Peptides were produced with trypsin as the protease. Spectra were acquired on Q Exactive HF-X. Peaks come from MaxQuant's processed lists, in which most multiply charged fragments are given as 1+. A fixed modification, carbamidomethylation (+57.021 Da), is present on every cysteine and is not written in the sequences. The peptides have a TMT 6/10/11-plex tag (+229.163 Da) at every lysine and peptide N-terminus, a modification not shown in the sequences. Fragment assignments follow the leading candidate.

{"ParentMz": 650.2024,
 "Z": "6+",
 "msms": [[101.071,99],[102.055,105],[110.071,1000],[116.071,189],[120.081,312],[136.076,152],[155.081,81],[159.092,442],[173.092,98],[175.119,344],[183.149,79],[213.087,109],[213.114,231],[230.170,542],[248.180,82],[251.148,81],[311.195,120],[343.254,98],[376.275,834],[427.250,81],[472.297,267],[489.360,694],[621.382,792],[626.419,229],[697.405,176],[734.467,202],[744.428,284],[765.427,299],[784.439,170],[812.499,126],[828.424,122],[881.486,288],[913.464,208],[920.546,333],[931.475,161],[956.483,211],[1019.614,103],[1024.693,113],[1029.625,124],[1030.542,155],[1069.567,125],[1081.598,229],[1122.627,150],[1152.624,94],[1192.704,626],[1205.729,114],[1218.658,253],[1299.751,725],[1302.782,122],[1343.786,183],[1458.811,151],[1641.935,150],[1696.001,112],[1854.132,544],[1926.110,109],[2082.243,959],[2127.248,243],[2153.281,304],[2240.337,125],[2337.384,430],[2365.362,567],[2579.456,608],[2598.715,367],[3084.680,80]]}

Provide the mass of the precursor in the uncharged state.
It is 3895.171 Da, since (m/z − 1.00728) × 6 gives that value.

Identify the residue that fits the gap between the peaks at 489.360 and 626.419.
The step is 137.059; histidine (H) has residue mass 137.059 and matches it.

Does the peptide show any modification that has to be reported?
No modifications to list.

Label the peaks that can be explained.
376.275 -> y1, 489.360 -> y2, 626.419 -> y3, 812.499 -> y4, 1081.598 -> y7, 1218.658 -> y8, 343.254 -> b1, 472.297 -> b2, 1854.132 -> b11, 2082.243 -> b13, 2153.281 -> b14, 2365.362 -> b16, 2579.456 -> b18, 3084.680 -> b23, 956.483 -> y15-H2O^2+, 155.081 -> internal GP, 213.087 -> internal PD, 102.055 -> E immonium, 110.071 -> H immonium, 159.092 -> W immonium, 230.170 -> cleaved tag

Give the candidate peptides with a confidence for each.
LEGELKGPKVDIDAPDVDVHGPDWHLK (prob. 99%)

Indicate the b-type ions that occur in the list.
b1, b2, b11, b13, b14, b16, b18 and b23.

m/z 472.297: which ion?
The peak at m/z 472.297 belongs to b2, i.e. the first 2 residues (LE), charge 1+.

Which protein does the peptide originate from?
Neuroblast differentiation-associated protein AHNAK (AHNAK, Q09666), residues 722 to 748.